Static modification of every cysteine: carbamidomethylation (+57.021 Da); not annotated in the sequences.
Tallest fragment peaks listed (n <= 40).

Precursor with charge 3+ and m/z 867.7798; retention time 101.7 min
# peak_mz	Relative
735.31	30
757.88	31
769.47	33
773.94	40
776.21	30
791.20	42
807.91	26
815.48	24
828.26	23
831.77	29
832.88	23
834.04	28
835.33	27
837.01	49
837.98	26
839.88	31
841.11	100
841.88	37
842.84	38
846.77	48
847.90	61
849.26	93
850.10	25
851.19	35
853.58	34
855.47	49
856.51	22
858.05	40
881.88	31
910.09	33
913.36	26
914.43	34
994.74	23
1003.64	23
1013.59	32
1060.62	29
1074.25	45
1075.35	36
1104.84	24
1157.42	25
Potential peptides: unidentified
Precursor neutral mass: 2600.318 Da

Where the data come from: The proteins had been digested by trypsin. Precursor fragmentation: CID. Expect fragment mass errors of up to 0.5 m/z.